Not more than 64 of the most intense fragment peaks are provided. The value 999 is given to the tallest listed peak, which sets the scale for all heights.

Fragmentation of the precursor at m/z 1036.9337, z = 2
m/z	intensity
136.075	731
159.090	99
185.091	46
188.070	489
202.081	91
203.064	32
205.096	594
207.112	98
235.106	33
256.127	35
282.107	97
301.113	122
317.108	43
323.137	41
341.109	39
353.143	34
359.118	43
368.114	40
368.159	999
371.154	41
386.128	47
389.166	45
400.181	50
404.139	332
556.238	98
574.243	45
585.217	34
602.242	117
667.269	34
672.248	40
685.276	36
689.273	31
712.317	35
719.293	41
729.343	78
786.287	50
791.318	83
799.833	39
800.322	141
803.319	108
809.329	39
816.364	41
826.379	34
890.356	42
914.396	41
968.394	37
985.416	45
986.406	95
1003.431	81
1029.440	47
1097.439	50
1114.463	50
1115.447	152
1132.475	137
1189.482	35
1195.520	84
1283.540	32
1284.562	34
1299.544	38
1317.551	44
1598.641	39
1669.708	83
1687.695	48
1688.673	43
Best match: SDNSPTSNSLEGGADTTAYW
Chance of being right: 99%
Modifications: none
Molecular formula: C86H125N23O37
Calculated monoisotopic mass: 2071.8607 Da
Matched intensity: 71%
Cleavages seen: 13 of 19
Protein: ADAMTS-like protein 2 (Adamtsl2, Q7TSK7)
Protein positions: 30-49
Neutral mass: 2071.853 Da
What each peak is: 368.159: y2 | 136.075: immonium Y | 205.096: y1 | 404.139: b4 | 1115.447: b11-NH3 | 1132.475: b11 | 301.113: int GGAD | 602.242: b6 | 803.319: b8 | 159.090: immonium W | 207.112: int AY-CO | 986.406: b10-NH3 | 202.081: int NS | 1669.708: y16 | 1003.431: b10 | 1114.463: b11-H2O | 400.181: int NSPT | 786.287: b8-NH3 | 1687.695: b18-H2O | 386.128: b4-H2O | 185.091: int SP | 389.166: int ADTT | 985.416: b10-H2O | 574.243: a6 | 1317.551: b14 | 317.108: b3 | 1688.673: b18-NH3 | 890.356: b9 | 672.248: b7-NH3 | 1299.544: b14-H2O | 1189.482: b12 | 585.217: b6-NH3 | 235.106: int AY | 203.064: b2 | 689.273: b7

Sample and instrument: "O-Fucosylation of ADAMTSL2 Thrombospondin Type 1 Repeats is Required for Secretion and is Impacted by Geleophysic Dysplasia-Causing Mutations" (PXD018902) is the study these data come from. The specimen is from Mus musculus. The peptides result from digestion with chymotrypsin. Peptides were fragmented with HCD and the spectra were recorded on Q Exactive.